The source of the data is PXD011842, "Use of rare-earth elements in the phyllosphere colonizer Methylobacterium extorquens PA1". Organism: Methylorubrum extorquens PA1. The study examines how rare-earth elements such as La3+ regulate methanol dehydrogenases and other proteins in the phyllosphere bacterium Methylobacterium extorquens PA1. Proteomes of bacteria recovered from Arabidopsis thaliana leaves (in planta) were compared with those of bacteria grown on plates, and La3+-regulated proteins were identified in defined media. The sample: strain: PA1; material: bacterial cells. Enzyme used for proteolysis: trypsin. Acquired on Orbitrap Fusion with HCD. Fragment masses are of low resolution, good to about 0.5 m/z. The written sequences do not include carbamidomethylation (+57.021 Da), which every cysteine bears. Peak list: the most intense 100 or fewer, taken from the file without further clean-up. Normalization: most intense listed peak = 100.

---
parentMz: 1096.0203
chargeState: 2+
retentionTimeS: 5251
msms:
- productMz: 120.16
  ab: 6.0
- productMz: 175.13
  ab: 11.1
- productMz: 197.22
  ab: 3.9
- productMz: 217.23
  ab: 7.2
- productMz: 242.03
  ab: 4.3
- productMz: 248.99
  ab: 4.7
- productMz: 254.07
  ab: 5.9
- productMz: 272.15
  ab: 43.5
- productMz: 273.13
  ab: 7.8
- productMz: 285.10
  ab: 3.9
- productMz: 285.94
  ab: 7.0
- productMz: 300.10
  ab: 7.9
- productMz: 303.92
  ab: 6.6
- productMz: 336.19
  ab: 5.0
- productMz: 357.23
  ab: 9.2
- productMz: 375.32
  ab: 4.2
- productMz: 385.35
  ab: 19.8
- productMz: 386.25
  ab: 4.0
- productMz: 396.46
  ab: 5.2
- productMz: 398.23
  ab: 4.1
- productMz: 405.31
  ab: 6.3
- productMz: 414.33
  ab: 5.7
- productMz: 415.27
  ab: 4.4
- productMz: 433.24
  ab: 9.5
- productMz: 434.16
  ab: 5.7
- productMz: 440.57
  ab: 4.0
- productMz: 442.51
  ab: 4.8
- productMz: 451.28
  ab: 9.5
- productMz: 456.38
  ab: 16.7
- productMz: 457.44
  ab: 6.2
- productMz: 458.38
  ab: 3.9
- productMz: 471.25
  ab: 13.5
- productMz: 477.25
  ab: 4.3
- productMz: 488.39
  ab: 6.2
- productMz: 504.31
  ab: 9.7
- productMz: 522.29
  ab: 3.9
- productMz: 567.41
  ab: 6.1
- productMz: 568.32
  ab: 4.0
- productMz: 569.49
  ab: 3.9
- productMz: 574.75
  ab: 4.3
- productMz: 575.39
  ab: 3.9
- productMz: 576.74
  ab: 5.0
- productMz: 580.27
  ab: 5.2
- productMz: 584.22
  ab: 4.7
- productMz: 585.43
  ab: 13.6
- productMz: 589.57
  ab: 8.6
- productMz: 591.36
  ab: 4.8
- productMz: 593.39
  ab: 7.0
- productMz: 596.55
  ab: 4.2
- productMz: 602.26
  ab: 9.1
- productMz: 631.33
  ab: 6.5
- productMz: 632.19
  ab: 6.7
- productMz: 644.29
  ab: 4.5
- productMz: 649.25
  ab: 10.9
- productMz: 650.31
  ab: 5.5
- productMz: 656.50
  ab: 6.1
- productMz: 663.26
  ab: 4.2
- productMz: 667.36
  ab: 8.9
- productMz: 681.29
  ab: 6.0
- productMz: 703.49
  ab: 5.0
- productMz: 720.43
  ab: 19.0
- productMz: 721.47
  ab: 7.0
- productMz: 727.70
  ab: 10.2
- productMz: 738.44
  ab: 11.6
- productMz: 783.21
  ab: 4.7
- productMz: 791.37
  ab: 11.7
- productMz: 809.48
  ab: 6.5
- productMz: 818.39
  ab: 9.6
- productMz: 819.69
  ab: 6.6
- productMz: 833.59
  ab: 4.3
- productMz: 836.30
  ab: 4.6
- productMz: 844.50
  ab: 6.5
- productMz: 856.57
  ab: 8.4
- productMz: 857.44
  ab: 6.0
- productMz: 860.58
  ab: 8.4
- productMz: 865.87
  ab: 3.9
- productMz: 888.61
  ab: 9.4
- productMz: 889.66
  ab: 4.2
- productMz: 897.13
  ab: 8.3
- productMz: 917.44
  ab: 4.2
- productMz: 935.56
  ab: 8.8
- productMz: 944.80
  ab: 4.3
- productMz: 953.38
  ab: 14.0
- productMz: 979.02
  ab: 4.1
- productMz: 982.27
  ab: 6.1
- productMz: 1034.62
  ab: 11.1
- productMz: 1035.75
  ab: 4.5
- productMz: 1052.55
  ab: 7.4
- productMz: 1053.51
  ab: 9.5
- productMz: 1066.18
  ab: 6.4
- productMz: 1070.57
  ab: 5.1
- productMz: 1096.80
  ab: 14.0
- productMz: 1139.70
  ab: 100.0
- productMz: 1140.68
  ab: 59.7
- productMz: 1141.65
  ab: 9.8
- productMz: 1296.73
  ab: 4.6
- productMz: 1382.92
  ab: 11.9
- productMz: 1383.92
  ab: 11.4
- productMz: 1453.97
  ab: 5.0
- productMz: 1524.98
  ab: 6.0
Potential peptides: {"SESFTDAASGVPWEAAEALPR": "99%"}
Monoisotopic mass: 2190.0229 Da
Matched intensity: 56%
Protein: Methionine biosynthesis protein MetW (metW, A0AAX3WK66)
Position in protein: 2-22
Protein's organism: Methylorubrum extorquens
Measured neutral mass: 2190.026 Da
Annotated peaks: immonium F 120.16, y1 175.13, b2 217.23, y2 272.15, y3 385.35, y3 iso1 386.25, b4-H2O 433.24, b4 451.28, y4 456.38, y4 iso1 457.44, y5-H2O 567.41, y5 585.43, b6-H2O 649.25, b6-H2O iso1 650.31, y6 656.50, b6 667.36, b7-H2O 720.43, b7-H2O iso1 721.47, y14++ or y7 727.70, b7 738.44, b8-H2O 791.37, b8 809.48, y8 856.57, b10-H2O or y18-H2O++ 935.56, b10 953.38, b11-H2O 1034.62, b11-H2O iso1 1035.75, b11 1052.55, y10 1139.70, y10 iso1 1140.68, y13 1382.92, y13 iso1 1383.92, y14 1453.97, y15 1524.98